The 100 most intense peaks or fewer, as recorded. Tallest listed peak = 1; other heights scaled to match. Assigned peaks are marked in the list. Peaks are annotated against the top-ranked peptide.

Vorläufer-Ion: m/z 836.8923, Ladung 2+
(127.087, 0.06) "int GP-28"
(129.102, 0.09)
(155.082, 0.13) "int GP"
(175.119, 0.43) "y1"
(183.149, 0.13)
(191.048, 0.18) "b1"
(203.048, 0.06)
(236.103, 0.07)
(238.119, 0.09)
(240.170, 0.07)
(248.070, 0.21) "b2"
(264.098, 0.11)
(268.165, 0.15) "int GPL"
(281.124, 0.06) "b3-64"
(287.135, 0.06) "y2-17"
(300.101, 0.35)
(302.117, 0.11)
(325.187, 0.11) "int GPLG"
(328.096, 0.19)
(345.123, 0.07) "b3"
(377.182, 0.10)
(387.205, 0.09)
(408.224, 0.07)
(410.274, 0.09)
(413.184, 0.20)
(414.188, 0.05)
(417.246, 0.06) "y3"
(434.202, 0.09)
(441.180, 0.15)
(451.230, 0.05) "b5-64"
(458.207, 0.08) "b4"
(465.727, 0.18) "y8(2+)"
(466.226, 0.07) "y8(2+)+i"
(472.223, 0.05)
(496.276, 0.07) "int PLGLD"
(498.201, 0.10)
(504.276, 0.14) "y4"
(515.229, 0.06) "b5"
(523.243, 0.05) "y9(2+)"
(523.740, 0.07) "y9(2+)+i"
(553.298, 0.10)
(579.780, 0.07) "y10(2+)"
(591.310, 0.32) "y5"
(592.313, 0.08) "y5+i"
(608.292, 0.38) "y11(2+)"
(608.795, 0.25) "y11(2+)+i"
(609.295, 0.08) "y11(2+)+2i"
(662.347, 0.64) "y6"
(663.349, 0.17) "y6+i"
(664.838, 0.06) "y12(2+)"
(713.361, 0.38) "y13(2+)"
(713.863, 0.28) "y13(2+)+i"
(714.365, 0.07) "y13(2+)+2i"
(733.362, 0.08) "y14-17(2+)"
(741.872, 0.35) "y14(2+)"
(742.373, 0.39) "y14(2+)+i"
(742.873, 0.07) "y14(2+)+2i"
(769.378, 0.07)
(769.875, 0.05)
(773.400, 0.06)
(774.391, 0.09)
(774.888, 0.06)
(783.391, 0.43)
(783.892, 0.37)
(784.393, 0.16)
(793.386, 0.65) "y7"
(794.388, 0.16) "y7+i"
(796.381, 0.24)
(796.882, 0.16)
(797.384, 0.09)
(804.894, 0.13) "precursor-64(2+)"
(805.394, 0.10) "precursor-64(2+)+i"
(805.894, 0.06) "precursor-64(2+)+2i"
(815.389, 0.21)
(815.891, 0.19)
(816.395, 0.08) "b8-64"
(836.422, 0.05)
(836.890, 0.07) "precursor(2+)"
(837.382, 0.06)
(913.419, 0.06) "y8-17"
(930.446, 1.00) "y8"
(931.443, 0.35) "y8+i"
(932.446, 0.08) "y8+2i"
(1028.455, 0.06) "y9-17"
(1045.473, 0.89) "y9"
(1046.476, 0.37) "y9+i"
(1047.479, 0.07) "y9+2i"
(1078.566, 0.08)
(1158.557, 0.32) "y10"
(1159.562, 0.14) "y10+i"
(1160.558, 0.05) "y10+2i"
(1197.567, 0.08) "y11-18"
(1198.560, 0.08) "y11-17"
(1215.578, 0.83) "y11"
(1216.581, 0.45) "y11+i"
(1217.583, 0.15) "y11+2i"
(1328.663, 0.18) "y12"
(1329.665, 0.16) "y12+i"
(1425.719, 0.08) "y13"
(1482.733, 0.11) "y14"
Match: [Carbamyl]-M[Oxidation]GPLGLDHMASSIER
Match probability: 99%
PTMs: carbamylation on the N-terminus and oxidation on M1
Molecular formula: C68H113N21O24S2
Theoretical neutral mass: 1671.7709 Da
Precursor mass error: -0.5 ppm
Cleavages seen: 13 of 14
Protein: Heterogeneous nuclear ribonucleoprotein M (HNRNPM, P52272)
Position in protein: 457-471

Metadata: organism=Homo sapiens. Sample conditions: clinical group: histologically normal; time: adult; material: CD4+ T cells; extract: basic reversed-phase peptide fractionation; method: basic reversed-phase fractionation, LTQ Orbitrap Elite; fraction: 22. Cleaved with trypsin. For these spectra the fragmentation method was HCD.